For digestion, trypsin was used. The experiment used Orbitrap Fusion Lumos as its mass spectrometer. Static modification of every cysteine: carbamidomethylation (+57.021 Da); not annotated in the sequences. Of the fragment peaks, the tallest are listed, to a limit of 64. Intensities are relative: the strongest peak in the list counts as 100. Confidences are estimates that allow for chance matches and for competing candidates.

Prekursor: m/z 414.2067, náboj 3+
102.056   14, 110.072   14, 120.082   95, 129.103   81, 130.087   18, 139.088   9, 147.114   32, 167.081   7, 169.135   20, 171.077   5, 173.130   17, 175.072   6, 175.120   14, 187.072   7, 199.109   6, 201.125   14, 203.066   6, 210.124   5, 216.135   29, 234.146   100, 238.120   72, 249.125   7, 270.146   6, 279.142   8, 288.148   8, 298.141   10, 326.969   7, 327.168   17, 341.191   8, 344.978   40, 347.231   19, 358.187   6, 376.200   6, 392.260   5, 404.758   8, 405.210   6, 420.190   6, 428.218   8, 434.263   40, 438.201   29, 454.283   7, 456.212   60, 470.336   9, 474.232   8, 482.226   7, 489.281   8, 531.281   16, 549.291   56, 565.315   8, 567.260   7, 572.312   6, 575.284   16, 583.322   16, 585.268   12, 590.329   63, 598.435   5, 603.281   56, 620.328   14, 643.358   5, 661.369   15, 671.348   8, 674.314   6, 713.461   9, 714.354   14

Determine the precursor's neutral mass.
1239.598 Da; that is (m/z − 1.00728) times 3.

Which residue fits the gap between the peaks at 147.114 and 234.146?
It works out to 87.032, which fits serine (S) (residue mass 87.032).

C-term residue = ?
Lysine [K].

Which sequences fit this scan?
ESKEFADSISK
Probability: 0.99

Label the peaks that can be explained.
m/z 102.06: a1
m/z 120.08: Imm-F
m/z 129.10: y1-H2O
m/z 130.09: y1-NH3
m/z 147.11: y1
m/z 173.13: internal SI-CO
m/z 175.07: internal DS-CO
m/z 187.07: internal AD
m/z 201.13: internal SI
m/z 203.07: internal DS
m/z 216.14: y2-H2O
m/z 234.15: y2
m/z 327.17: b3-H2O
m/z 347.23: y3
m/z 434.26: y4
m/z 456.21: b4-H2O
m/z 531.28: y5-H2O
m/z 549.29: y5
m/z 603.28: b5-H2O
m/z 620.33: y6
m/z 674.31: b6-H2O

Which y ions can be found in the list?
y1, y2, y3, y4, y5 and y6.

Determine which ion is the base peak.
m/z 234.146: y2, the last 2 residues (SK), charge 1+.